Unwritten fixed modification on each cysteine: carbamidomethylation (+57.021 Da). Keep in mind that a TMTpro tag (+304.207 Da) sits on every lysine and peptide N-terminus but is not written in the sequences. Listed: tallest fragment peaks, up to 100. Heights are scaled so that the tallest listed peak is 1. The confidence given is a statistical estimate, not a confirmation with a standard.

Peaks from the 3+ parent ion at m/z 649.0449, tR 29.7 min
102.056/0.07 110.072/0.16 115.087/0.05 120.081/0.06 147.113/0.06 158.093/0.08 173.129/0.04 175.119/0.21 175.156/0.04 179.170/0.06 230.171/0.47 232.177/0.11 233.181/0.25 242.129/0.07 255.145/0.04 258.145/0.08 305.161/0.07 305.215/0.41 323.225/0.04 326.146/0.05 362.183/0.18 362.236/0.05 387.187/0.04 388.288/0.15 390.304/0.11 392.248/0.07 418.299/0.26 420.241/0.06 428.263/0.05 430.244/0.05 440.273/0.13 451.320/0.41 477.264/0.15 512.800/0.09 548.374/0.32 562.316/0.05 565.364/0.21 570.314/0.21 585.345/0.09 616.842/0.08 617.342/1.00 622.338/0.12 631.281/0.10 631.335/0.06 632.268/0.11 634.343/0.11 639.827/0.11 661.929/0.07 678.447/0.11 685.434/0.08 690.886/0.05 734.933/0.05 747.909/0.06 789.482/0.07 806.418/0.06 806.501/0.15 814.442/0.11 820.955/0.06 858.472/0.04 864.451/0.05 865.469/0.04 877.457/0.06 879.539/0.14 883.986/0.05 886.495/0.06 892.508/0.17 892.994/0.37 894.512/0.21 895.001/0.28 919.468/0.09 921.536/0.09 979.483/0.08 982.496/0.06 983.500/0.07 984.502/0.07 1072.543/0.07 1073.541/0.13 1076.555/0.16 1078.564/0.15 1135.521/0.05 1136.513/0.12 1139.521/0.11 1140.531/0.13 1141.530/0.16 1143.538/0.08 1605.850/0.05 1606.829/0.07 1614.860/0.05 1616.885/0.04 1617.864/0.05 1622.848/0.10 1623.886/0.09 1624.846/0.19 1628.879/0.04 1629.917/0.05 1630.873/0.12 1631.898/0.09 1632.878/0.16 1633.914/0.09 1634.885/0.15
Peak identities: 451.320: y1; 565.364: y2; 678.447: y3; 806.501: y4; 921.536: y5; 734.933: y7++; 362.236: b1; 477.264: b2; 512.800: b4++; 570.314: b5++; 634.343: b6++; 690.886: b7++; 747.909: b8++; 789.482: y4-NH3; 305.215: cleaved tag
Proposed peptide: GDKDDQLNK (confidence 99%)
Modifications: only the fixed ones | Mass error: +1.6 ppm | Explained intensity: 18% | Backbone bonds with an ion: 7 of 8 | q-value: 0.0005 | Protein's organism: Homo sapiens | Precursor neutral mass: 1944.113 Da | Order taken from the database: K3-D4

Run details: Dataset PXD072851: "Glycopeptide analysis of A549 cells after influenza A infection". Experimental condition: organism: Homo sapiens; influenza A virus; strain: A549; material: cells; fraction: F13. Proteolysis was carried out with trypsin. Tandem mass spectra were obtained by HCD.